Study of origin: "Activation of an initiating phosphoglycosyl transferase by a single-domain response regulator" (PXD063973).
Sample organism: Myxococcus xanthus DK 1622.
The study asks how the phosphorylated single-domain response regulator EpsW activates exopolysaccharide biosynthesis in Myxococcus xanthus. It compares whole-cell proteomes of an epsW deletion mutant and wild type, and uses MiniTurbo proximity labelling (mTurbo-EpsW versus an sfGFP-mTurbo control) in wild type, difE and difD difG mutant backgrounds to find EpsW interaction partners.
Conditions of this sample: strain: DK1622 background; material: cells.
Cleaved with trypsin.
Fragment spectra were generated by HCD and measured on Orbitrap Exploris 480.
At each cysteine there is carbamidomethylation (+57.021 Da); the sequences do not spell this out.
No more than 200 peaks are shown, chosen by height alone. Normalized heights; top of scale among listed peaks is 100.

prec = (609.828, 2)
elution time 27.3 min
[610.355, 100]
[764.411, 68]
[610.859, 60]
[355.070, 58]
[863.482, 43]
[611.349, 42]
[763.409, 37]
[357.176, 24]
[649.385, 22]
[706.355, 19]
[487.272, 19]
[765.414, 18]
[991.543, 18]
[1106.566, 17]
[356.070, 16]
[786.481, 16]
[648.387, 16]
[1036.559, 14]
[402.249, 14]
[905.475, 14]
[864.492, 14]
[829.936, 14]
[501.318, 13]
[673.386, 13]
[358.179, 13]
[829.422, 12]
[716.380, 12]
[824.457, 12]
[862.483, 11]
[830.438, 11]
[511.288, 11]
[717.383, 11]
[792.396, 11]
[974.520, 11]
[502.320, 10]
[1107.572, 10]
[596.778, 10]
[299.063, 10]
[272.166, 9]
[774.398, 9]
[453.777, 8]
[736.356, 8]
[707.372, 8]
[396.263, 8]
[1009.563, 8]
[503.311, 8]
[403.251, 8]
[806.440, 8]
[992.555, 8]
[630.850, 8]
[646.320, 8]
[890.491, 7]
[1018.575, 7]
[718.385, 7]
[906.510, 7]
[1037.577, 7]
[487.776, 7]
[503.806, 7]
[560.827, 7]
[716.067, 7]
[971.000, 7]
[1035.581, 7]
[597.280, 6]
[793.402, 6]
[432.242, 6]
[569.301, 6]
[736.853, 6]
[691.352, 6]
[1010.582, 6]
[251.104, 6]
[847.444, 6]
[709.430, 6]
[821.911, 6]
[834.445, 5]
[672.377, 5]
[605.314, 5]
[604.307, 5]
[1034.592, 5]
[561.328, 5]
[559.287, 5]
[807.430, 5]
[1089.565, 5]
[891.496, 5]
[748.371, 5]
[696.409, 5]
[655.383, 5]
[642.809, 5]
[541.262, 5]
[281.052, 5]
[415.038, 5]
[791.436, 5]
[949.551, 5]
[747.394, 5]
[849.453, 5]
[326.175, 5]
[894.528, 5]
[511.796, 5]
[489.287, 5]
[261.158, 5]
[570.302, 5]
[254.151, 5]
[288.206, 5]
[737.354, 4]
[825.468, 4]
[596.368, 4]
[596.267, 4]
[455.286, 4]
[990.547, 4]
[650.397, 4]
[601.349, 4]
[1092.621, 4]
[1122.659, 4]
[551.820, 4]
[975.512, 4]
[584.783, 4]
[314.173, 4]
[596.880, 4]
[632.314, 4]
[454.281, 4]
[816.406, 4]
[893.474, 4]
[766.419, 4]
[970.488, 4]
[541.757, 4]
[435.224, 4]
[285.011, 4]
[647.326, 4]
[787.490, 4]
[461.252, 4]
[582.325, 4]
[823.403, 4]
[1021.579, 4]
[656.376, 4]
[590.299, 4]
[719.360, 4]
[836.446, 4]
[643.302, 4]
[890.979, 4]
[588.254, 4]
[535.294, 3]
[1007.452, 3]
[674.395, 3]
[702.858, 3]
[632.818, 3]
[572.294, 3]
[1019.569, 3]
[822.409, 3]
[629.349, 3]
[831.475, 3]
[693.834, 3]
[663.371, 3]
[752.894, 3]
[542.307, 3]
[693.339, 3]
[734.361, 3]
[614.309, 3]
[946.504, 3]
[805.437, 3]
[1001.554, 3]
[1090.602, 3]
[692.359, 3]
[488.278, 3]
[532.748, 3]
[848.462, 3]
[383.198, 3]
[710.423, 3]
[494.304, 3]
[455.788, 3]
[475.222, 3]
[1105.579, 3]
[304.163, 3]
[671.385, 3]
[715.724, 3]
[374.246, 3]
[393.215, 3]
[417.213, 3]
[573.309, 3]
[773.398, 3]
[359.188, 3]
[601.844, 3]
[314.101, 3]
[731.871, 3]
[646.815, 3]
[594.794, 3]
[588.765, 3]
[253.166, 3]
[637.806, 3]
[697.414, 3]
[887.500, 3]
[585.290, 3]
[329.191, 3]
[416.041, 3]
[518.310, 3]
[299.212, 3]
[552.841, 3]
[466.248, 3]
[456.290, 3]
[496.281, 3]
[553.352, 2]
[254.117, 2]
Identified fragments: 288.21 = y2 +LR, 402.25 = y3 +N, 501.32 = y4 +V, 648.39 = y5 +F, 763.41 = y6 +D, 862.48 = y7 +V, 990.55 = y8 +Q, 1105.58 = y9 +D, 357.18 = b3 +LDQ, 358.18 = b3 isotope, 403.25 = y3 isotope
Call: LDQVDFVNLR
ID confidence: strong, 90%
Modified residues: none
Calculated monoisotopic mass: 1217.6404 Da
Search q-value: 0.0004
Protein match: FAD-binding FR-type domain-containing protein (MXAN_5336, Q1D1I7)
Organism: Myxococcus xanthus
Order not shown by the fragments: L9-R10